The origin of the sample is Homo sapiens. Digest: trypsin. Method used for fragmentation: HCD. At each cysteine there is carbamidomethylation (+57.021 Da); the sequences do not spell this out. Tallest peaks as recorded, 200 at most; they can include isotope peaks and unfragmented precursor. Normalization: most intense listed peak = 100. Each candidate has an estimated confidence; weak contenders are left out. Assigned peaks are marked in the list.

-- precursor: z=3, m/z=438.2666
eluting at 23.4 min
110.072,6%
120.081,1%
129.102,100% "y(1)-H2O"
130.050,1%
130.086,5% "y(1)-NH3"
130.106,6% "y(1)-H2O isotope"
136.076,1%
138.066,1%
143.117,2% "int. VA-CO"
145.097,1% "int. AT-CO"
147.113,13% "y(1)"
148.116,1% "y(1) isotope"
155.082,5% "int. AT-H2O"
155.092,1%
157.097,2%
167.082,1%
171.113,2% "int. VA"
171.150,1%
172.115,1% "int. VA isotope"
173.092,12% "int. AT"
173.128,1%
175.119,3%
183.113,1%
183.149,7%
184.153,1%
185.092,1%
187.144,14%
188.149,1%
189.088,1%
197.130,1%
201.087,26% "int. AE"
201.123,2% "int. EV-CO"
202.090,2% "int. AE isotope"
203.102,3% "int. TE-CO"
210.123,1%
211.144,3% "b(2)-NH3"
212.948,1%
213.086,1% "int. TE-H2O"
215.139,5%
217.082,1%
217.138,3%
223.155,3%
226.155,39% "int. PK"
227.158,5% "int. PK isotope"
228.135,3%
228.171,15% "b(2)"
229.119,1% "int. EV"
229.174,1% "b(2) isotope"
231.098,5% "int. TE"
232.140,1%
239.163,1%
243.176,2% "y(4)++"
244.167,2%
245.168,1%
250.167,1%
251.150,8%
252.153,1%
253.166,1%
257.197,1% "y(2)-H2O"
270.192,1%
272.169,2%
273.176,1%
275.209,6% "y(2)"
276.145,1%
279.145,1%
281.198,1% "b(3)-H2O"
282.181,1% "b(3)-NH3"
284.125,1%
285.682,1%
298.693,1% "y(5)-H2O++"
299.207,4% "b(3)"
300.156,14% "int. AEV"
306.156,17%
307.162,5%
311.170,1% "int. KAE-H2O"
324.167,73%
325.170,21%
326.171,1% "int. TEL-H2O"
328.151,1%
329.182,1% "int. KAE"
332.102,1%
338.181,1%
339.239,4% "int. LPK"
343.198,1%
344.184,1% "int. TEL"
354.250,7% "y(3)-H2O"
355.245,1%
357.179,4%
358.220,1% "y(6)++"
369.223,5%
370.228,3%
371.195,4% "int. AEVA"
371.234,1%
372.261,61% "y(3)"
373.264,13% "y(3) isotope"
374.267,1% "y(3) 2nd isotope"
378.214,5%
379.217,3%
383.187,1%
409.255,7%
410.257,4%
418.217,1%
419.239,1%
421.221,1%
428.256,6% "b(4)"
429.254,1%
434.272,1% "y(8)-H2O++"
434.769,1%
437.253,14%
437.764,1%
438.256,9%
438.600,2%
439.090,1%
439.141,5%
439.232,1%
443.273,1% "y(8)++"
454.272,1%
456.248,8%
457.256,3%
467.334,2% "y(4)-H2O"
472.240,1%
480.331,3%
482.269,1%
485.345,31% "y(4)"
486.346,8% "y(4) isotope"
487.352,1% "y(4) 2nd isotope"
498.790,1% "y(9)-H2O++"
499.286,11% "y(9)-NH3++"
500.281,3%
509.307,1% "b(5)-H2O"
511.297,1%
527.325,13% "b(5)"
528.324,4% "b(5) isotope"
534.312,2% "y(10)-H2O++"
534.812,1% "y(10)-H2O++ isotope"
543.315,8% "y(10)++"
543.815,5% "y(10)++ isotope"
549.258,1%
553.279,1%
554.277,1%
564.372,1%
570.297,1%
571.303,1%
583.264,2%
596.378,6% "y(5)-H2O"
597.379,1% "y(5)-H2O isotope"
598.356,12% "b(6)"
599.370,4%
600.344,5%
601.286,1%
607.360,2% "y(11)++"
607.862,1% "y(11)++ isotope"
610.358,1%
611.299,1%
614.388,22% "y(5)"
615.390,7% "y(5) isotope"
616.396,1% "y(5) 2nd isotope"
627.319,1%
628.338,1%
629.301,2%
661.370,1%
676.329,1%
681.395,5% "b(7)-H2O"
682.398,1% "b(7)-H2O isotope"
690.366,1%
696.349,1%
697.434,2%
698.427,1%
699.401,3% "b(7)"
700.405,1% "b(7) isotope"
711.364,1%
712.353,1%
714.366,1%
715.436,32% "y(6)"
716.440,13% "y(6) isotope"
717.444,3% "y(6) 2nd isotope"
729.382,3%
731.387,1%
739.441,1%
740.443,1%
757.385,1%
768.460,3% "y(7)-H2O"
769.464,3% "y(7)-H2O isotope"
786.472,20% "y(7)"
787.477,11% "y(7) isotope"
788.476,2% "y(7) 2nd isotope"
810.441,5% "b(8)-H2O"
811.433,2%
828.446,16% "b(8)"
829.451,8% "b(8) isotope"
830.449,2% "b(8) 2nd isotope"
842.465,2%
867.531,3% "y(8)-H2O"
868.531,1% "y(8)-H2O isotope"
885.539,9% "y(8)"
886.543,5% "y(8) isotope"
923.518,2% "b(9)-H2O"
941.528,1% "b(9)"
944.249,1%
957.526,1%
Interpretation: VKAEVATELPKK
Confidence: high
Runners-up: none
Elemental formula: C59H105N15O18 | Precursor error: +1.3 ppm | Explained intensity: 67% | Bond coverage: 11 of 11